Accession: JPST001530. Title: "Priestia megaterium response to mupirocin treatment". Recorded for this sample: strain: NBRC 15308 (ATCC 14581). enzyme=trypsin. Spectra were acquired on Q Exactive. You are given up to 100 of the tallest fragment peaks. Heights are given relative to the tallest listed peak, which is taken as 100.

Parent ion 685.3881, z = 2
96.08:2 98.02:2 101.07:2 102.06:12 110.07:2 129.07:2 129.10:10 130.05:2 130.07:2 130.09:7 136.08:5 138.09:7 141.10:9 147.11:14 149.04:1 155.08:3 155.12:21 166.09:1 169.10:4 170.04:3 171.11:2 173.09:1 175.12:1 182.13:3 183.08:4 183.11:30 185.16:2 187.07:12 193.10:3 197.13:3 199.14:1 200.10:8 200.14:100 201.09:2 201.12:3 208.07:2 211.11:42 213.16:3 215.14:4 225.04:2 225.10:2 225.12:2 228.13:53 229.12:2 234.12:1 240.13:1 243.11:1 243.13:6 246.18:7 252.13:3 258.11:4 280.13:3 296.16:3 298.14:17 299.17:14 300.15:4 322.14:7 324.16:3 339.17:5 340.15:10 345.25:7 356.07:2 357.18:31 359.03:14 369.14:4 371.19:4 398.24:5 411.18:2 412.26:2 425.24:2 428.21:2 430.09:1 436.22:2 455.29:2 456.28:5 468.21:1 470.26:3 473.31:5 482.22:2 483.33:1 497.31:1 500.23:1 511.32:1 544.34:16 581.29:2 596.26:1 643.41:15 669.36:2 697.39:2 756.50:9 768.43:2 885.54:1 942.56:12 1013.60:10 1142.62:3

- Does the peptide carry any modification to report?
  Modifications to report: none.

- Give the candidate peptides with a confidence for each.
  1. NLEAGEIVAQVVK: 0.99

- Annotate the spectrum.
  {"immonium Q": 101.07, "immonium E": 102.06, "int(AG)": 129.07, "y1-H2O": 129.10, "y1-NH3": 130.09, "y1": 147.11, "int(VA)": 171.11, "int(EA-CO)": 173.09, "int(EA-H2O)": 183.08, "int(IV-CO)": 185.16, "int(GE)": 187.07, "int(VV)": 199.14, "int(AQ)": 200.10, "a2": 200.14, "int(EA)": 201.09, "b2-NH3": 211.11, "int(IV)": 213.16, "int(LE-CO)": 215.14, "int(LE-H2O)": 225.12, "b2": 228.13, "int(LE)": 243.13, "y2": 246.18, "int(EAG)": 258.11, "int(VAQ)": 299.17, "int(GEI)": 300.15, "b3-H2O": 339.17, "b3-NH3": 340.15, "y3": 345.25, "b3": 357.18, "int(LEAG)": 371.19, "int(VAQV)": 398.24, "b4-NH3": 411.18, "int(IVAQ)": 412.26, "b4": 428.21, "y4-H2O": 455.29, "y4-NH3": 456.28, "b5-NH3": 468.21, "y4": 473.31, "y5": 544.34, "b6-H2O": 596.26, "y6": 643.41, "y7": 756.50, "y8": 885.54, "y9": 942.56, "y10": 1013.60}